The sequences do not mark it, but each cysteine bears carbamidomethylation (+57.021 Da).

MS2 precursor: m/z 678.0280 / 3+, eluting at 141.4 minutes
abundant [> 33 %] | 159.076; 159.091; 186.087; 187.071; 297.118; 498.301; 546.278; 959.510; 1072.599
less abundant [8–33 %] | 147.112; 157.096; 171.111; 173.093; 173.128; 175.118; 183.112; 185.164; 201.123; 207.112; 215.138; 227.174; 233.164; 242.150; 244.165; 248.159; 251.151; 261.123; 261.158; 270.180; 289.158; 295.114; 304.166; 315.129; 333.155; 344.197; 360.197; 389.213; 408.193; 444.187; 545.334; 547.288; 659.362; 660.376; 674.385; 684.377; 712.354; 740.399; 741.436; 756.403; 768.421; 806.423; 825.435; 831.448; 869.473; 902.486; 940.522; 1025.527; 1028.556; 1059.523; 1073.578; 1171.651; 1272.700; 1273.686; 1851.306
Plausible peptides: {"DAQGQFLTVIGAFWHLTK": "99%"}
Modified residues: none
Elemental formula: C96H142N24O25
Error: +2.2 ppm
Bond coverage: 12 of 17
Protein: Serine-protein kinase ATM (ATM, Q13315)
Protein positions: 1013-1030
Precursor neutral mass: 2031.062 Da
Residues whose order the peaks leave open: D1-A2, G4-L7, H15-L16
Peak assignments: y8 959.510, a2 159.076, b2 187.071, y9 1072.599, b3-H2O 297.118, W immonium 159.091, y4 498.301, b10 1073.578, internal GQF 333.155, internal VIG 270.180, y11 1272.700, y6 831.448, y10 1171.651, internal IGA 242.150, y5 684.377, y1 147.112, b3 315.129, y7 902.486, y2 248.159

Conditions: Derived from Homo sapiens. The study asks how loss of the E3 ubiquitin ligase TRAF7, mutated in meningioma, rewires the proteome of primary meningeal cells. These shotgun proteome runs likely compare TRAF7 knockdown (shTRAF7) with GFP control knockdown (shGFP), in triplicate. The protease here was trypsin. Source instrument: Q Exactive HF.